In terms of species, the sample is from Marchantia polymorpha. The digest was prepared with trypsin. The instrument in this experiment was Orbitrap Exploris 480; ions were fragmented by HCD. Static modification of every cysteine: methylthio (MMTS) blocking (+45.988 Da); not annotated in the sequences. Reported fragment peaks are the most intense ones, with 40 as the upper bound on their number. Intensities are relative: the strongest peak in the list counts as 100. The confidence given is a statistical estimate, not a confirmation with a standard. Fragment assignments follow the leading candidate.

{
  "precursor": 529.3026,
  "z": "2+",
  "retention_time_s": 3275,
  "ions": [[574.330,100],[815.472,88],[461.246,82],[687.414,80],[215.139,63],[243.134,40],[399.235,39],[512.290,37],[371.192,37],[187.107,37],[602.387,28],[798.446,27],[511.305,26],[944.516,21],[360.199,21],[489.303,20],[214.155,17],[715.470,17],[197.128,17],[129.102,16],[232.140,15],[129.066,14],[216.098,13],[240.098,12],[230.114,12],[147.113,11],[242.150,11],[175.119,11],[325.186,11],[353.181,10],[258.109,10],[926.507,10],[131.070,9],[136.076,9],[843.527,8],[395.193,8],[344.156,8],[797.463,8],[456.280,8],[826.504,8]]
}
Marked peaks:
| m/z | ion |
|---|---|
| 175.12 | y1 +R |
| 232.14 | y2 +G |
| 360.20 | y3 +Q |
| 461.25 | y4 +T |
| 574.33 | y5 +L |
| 687.41 | y6 +L |
| 815.47 | y7 +Q |
| 944.52 | y8 +E |
| 243.13 | b2 +LE |
| 371.19 | b3 +Q |
| 797.46 | y7-H2O |
| 798.45 | y7-NH3 |
| 399.24 | y7-H2O²⁺ |
| 926.51 | y8-H2O |
| 353.18 | b3-H2O |
| 215.14 | a2 |
| 214.16 | int QL-CO |
| 230.11 | int TQ |
| 240.10 | int EQ-H2O |
| 242.15 | int QL |
| 258.11 | int EQ |
| 456.28 | int QLLT |
What it could be:
* LEQLLTQGR	0.99
Formula: C45H80N14O15; Stretches of unproven order: none